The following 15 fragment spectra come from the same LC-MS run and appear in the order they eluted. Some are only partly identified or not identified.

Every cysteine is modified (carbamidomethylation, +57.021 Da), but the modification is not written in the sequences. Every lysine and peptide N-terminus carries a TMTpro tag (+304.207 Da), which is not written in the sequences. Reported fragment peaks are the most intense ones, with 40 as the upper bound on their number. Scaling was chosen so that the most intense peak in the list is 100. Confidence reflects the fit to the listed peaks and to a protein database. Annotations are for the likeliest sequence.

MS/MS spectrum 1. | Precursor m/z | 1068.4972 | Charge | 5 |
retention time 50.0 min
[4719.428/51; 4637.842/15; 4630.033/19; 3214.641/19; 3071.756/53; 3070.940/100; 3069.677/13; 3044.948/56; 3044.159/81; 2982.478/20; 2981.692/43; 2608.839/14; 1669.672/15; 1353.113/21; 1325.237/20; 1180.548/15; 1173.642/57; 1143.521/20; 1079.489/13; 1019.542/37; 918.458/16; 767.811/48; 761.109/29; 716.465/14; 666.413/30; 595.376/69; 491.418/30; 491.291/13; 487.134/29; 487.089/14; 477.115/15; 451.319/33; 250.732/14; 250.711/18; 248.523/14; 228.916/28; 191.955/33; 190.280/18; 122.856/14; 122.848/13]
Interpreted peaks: 451.319 -> y1 +K, 595.376 -> y3 +GS, 666.413 -> y4 +A, 1180.548 -> b7, 1079.489 -> b15++, 1143.521 -> b16++ +Q
Assignment: M[Oxidation]QVDQEEPHTEEQQQQPQT[Phospho]PAENKAESEEM[Oxidation]ETSQAGSK
Match probability: 20%
Next best: M[Oxidation]QVDQEEPHTEEQQQQPQTPAENKAESEEM[Oxidation]ETS[Phospho]QAGSK - 20%; M[Oxidation]QVDQEEPHTEEQQQQPQTPAENKAES[Phospho]EEM[Oxidation]ETSQAGSK - 10%; M[Oxidation]QVDQEEPHTEEQQQQPQTPAENKAESEEM[Oxidation]ET[Phospho]SQAGSK - 10%
Precursor neutral mass: 5337.450 Da

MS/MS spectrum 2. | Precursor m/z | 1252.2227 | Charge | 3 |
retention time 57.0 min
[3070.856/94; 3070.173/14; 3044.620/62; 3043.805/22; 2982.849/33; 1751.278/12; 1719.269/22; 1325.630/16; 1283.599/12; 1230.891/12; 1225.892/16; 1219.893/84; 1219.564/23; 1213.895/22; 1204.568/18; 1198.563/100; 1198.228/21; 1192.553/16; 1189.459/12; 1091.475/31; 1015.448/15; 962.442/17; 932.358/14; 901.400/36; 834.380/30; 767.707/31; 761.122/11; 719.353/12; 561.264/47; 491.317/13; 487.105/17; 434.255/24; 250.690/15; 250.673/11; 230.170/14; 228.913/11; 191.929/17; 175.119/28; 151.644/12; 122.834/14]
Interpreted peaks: 175.119 -> y1 +R, 561.264 -> y4 +EQE, 901.400 -> y7 +PQD, 1015.448 -> y8 +N, 1283.599 -> y19++, 434.255 -> b1 +E, 932.358 -> b5, 1189.459 -> b7 +QE, 719.353 -> b4-H3PO4, 834.380 -> b5-H3PO4, 962.442 -> b6-H3PO4, 1091.475 -> b7-H3PO4, 1219.564 -> parent-H3PO4+++, 1230.891 -> parent-CH4SO+++, 1219.893 -> parent-H3PO4+++ iso1
Assignment: ES[Phospho]ESDQEPEEEIGM[Oxidation]TSEKNPQDEQER
Match probability: 50%
Next best: ESES[Phospho]DQEPEEEIGM[Oxidation]TSEKNPQDEQER - 35%
Precursor neutral mass: 3753.646 Da

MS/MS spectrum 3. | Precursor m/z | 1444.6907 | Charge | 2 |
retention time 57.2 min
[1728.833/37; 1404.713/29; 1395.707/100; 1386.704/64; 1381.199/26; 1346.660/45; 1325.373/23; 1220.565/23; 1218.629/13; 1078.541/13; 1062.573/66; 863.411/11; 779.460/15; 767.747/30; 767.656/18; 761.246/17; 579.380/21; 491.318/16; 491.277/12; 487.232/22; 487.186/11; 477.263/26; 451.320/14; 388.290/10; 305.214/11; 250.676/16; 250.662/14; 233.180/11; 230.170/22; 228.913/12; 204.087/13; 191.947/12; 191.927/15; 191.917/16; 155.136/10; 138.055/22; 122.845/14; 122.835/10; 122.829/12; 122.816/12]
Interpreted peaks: 451.320 -> y1 +K, 579.380 -> y2 +Q, 779.460 -> y4 +AE, 1062.573 -> y7 +PGE, 477.263 -> b2 +GD, 863.411 -> b5 +QEE, 1220.565 -> b8 +ELD, 1218.629 -> y9-H3PO4, 1728.833 -> b13-H3PO4, 1395.707 -> parent-H3PO4++, 305.214 -> whole tag
Assignment: GDQEEELDRPVSS[Phospho]PGEAEQK
Match probability: 85%
Next best: GDQEEELDRPVS[Phospho]SPGEAEQK - 5%
Bonds covered: 7 of 19; Precursor neutral mass: 2887.367 Da

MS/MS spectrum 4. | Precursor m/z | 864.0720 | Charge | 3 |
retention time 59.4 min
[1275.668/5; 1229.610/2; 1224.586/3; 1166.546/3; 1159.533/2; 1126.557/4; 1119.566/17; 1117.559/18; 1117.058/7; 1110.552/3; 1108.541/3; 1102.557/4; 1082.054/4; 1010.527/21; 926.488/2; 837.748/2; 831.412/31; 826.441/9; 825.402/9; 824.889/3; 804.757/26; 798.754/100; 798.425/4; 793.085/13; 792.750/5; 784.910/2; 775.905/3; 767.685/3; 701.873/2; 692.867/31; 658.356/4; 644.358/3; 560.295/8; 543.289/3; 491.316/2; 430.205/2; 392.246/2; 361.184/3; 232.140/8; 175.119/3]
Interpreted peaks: 175.119 -> y1 +R, 232.140 -> y2 +G, 361.184 -> y3 +E, 392.246 -> b1 +S, 560.295 -> b11++, 658.356 -> b13++ +PV, 430.205 -> y4-H3PO4, 543.289 -> y5-H3PO4, 826.441 -> y8-H3PO4, 1010.527 -> y10-H3PO4, 1102.557 -> b11-NH3, 692.867 -> b14-H3PO4++, 784.910 -> b16-H3PO4++, 824.889 -> b16-H2O++, 926.488 -> b19-H3PO4++, 831.412 -> parent-H3PO4+++
Assignment: SGGGSGGGAARPVS[Phospho]PSPSVLS[Phospho]EGR
Match probability: 85%
Bonds covered: 6 of 23; Precursor neutral mass: 2589.194 Da

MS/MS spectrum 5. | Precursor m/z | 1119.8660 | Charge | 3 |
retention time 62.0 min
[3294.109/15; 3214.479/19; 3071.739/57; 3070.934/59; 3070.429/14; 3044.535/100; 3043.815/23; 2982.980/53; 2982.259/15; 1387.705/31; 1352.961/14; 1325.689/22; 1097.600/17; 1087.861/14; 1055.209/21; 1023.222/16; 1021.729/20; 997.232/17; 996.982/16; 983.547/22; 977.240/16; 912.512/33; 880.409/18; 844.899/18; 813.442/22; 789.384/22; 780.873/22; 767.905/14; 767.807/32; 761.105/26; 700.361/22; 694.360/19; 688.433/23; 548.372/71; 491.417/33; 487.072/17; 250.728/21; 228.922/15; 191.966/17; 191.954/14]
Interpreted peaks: 548.372 -> y2 +PK, 700.361 -> b3 +EHE, 813.442 -> b4 +I, 912.512 -> b5 +V, 983.547 -> b6 +A, 1097.600 -> b7 +N, 780.873 -> b11++, 844.899 -> b12++ +Q, 880.409 -> b13++ +A, 688.433 -> y4-H3PO4, 1387.705 -> y10-H3PO4, 694.360 -> y10-H3PO4++
Assignment: EHEIVANSNM[Oxidation]DQALPETNEEAS[Phospho]PK
Match probability: 90%
Bonds covered: 9 of 23; Precursor neutral mass: 3356.576 Da

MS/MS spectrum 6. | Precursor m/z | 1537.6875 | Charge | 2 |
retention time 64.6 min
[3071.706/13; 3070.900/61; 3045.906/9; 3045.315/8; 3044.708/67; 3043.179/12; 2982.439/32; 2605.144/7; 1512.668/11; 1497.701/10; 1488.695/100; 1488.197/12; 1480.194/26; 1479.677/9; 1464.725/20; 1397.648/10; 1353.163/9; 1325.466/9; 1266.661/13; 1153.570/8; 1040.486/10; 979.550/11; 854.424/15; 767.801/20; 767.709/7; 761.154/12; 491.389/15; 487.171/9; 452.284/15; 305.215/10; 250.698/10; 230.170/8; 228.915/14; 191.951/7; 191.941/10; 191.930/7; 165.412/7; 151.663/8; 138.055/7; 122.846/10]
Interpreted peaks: 979.550 -> y5, 1266.661 -> y8 +GTE, 452.284 -> b1 +F, 854.424 -> b5, 1040.486 -> b7 +GE, 1153.570 -> b8 +I, 1397.648 -> b10 +ED, 1512.668 -> b11 +D, 1464.725 -> y10-H3PO4, 1488.695 -> parent-H3PO4++, 305.215 -> whole tag
Assignment: FSGEEGEIEDDES[Phospho]GTENREEK
Match probability: 90%
Bonds covered: 8 of 20; Precursor neutral mass: 3073.360 Da

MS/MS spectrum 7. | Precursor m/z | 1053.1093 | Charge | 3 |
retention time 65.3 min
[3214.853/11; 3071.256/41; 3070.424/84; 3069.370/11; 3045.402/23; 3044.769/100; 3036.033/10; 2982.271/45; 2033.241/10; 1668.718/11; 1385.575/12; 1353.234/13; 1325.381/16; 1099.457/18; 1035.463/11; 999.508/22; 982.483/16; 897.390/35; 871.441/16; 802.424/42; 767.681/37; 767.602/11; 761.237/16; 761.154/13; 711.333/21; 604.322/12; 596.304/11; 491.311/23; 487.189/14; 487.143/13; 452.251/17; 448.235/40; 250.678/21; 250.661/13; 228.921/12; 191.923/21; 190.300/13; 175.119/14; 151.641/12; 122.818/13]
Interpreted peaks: 175.119 -> y1 +R, 448.235 -> y3 +CL, 604.322 -> y5 +GV, 802.424 -> y7 +PT, 452.251 -> b1 +M[Oxidation], 596.304 -> b3 +GS, 711.333 -> b4 +D, 897.390 -> b6 +GE, 1099.457 -> b8 +SD, 1385.575 -> b11 +QAS, 871.441 -> y8-H3PO4, 999.508 -> y9-H3PO4, 1035.463 -> b8-CH4SO
Assignment: M[Oxidation]GSDGESDQASGTSSDEVQS[Phospho]PTGVCLR
Match probability: 90%
Bonds covered: 10 of 26; Precursor neutral mass: 3156.306 Da

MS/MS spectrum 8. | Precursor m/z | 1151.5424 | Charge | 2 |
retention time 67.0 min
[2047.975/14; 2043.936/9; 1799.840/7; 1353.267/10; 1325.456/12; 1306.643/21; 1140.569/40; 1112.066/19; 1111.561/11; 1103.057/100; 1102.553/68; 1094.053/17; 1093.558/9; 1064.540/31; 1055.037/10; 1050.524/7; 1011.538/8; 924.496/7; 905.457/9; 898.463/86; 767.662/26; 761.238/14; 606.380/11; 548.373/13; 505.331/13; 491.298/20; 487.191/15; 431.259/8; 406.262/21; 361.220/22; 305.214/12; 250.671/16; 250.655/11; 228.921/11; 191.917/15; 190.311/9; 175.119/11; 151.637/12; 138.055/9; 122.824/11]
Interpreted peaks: 175.119 -> y1 +R, 361.220 -> y3 +VS, 898.463 -> y8, 406.262 -> b1 +T, 505.331 -> b2 +V, 606.380 -> b3 +T, 924.496 -> b7, 1140.569 -> b9 +SE, 1064.540 -> y10-H3PO4, 1306.643 -> b11-H3PO4, 1102.553 -> parent-H3PO4++, 305.214 -> whole tag, 1103.057 -> parent-H3PO4++ iso1
Assignment: TVTSSGSSEPS[Phospho]PPEVDVSR
Match probability: 99%
Bonds covered: 8 of 18; Precursor neutral mass: 2301.070 Da

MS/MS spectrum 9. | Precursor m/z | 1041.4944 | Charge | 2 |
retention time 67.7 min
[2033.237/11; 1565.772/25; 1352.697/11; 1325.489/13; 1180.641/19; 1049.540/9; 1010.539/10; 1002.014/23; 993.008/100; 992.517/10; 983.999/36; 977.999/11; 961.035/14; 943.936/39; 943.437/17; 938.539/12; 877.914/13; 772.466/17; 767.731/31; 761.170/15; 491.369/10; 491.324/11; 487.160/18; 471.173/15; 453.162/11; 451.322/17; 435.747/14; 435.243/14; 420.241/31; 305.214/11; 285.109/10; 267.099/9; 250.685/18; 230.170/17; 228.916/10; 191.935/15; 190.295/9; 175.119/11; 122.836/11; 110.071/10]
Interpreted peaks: 175.119 -> y1 +R, 1010.539 -> y9, 1180.641 -> y11 +GI, 1352.697 -> y13 +GD, 1565.772 -> y16-H3PO4, 992.517 -> parent-H3PO4++, 110.071 -> H immonium, 305.214 -> whole tag
Assignment: NGSS[Phospho]GDGIAHTEGILNR
Match probability: 50%
Next best: NGS[Phospho]SGDGIAHTEGILNR - 40%
Precursor neutral mass: 2080.974 Da

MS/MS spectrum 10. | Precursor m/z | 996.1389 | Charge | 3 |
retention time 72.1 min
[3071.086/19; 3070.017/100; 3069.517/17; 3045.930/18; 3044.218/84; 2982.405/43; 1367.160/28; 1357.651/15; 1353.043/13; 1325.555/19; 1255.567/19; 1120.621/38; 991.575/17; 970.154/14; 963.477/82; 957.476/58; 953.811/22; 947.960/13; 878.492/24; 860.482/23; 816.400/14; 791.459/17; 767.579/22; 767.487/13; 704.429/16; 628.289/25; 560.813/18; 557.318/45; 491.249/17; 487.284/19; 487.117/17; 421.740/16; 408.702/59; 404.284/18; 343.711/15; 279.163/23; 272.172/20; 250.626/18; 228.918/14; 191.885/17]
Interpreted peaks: 272.172 -> y2 +PR, 557.318 -> y4 +ER, 279.163 -> y4++, 816.400 -> y7 +SGD, 408.702 -> y7++, 404.284 -> b1 +V, 704.429 -> b4 +QTA, 791.459 -> b5 +S, 878.492 -> b6 +S, 991.575 -> b7 +I, 1120.621 -> b8 +E, 1255.567 -> y12-H3PO4, 628.289 -> y12-H3PO4++, 860.482 -> b6-H2O, 1357.651 -> b24-H3PO4++, 963.477 -> parent-H3PO4+++
Assignment: VQTASSIEVGVEEPAS[Phospho]SDSGDERPR
Match probability: 50%
Next best: VQTASSIEVGVEEPASS[Phospho]DSGDERPR - 40%
Precursor neutral mass: 2985.395 Da

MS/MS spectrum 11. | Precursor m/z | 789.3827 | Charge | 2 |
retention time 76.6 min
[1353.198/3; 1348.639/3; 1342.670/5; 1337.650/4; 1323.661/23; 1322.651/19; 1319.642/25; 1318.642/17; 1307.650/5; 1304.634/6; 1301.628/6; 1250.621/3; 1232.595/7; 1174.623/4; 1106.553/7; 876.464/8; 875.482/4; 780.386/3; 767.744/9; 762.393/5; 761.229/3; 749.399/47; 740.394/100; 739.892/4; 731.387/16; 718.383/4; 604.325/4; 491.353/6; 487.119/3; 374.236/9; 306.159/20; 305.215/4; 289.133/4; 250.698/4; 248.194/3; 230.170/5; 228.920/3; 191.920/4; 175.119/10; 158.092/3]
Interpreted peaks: 175.119 -> y1 +R, 306.159 -> y2 +M, 876.464 -> y8, 1106.553 -> y10 +TE, 158.092 -> y1-NH3, 289.133 -> y2-NH3, 604.325 -> b3-H3PO4, 762.393 -> b5-H3PO4, 875.482 -> b6-H3PO4, 1174.623 -> b9-H3PO4, 740.394 -> parent-H3PO4++, 305.215 -> whole tag
Assignment: S[Phospho]TETGLAVEMR
Match probability: 60%
Next best: S[Phospho]TETGIAVEMR - 35%
Precursor neutral mass: 1576.751 Da

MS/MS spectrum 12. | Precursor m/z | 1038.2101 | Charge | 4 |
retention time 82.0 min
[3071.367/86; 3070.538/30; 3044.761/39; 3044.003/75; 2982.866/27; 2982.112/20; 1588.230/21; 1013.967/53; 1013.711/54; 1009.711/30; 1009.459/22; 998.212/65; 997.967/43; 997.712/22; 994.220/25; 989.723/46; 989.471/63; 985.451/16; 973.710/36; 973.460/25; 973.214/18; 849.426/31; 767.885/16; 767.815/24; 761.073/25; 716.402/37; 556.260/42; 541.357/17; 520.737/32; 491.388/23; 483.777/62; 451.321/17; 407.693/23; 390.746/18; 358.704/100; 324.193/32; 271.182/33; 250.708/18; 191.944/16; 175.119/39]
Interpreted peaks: 175.119 -> y1 +R, 541.357 -> y4 +PLR, 271.182 -> y4++, 324.193 -> b3++ +ARD, 407.693 -> b4++ +S[Phospho], 520.737 -> b6++ +PE, 556.260 -> b7++ +A, 390.746 -> y7-H3PO4++, 483.777 -> y9-H3PO4++, 849.426 -> y17-H3PO4++, 716.402 -> b4-H3PO4, 358.704 -> b4-H3PO4++, 1013.711 -> parent-H3PO4++++, 1013.967 -> parent-H3PO4++++ iso1
Assignment: ARDS[Phospho]PEAGAGLGNGDM[Oxidation]GPEGDLGATGGCDGELGS[Phospho]PLRR
Match probability: 60%
Precursor neutral mass: 4148.811 Da

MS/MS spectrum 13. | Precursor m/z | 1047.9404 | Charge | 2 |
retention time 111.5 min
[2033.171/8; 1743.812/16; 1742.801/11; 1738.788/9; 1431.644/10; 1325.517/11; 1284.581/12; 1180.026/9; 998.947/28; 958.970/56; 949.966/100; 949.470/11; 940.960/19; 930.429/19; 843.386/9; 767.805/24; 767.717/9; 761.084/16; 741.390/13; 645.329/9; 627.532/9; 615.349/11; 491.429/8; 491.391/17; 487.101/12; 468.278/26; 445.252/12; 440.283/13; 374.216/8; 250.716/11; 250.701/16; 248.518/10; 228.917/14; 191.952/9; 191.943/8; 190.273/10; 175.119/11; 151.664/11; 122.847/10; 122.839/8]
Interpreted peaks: 175.119 -> y1 +R, 374.216 -> y4 +GAA, 445.252 -> y5 +A, 645.329 -> y7 +AE, 468.278 -> b1 +Y, 615.349 -> b2 +F, 930.429 -> y10-H3PO4, 741.390 -> b4-H3PO4, 440.283 -> a1, 998.947 -> parent-H3PO4++
Assignment: YFGS[Phospho]IDSS[Phospho]EAEAGAAR
Match probability: 75%
Next best: YFGS[Phospho]IDS[Phospho]SEAEAGAAR - 25%
Precursor neutral mass: 2093.866 Da

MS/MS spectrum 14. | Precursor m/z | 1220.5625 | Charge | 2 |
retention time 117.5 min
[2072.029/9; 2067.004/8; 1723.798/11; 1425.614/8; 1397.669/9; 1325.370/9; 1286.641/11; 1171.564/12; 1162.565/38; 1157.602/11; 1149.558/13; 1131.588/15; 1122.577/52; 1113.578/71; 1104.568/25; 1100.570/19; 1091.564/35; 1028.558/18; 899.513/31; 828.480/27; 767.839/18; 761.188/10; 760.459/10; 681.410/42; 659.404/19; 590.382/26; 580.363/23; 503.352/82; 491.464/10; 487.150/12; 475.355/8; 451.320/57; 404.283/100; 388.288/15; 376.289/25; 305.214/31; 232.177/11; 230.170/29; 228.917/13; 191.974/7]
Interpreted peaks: 451.320 -> y1 +K, 580.363 -> y2 +E, 681.410 -> y3 +T, 828.480 -> y4 +F, 899.513 -> y5 +A, 1028.558 -> y6 +E, 1157.602 -> y7 +E, 1286.641 -> y8 +E, 404.283 -> b1 +V, 503.352 -> b2 +V, 590.382 -> b3 +S, 1397.669 -> y9-H2O, 659.404 -> b4-H3PO4, 760.459 -> b5-H3PO4, 376.289 -> a1, 475.355 -> a2, 1171.564 -> parent-H3PO4++, 305.214 -> whole tag
Assignment: VVSS[Phospho]TS[Phospho]EEEEAFTEK
Match probability: 75%
Next best: VVSST[Phospho]S[Phospho]EEEEAFTEK - 20%
Precursor neutral mass: 2439.110 Da

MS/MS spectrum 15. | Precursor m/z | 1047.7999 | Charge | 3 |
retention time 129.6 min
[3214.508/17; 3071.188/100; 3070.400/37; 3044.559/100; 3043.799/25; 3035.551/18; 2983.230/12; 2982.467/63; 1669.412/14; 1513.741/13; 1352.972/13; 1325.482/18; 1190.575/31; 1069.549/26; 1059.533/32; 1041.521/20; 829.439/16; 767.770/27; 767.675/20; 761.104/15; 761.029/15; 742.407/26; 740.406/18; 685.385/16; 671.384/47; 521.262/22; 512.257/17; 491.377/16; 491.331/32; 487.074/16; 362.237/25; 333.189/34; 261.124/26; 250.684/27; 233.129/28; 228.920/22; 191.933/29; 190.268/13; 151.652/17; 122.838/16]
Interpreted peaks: 333.189 -> y3 +SAR, 671.384 -> y6 +PQL, 362.237 -> b1 +G, 685.385 -> b4 +PPE, 742.407 -> b5 +G, 829.439 -> b6 +S, 1059.533 -> b8 +ET, 1190.575 -> b9 +M, 740.406 -> y7-H3PO4, 1069.549 -> y10-H3PO4, 1041.521 -> b8-H2O
Assignment: GPPEGSETMPYIDES[Phospho]PTMS[Phospho]PQLSAR
Match probability: 70%
Next best: GPPEGSETMPY[Phospho]IDESPTMS[Phospho]PQLSAR - 20%
Precursor neutral mass: 3140.378 Da

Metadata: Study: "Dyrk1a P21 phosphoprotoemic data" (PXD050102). The sample was prepared from Mus musculus. Recorded for this sample: material: whole brain; time: postnatal day 21; extract: phosphopeptide immunoaffinity enrichment. Protease used: trypsin. Which instrument and fragmentation? Orbitrap Fusion and HCD.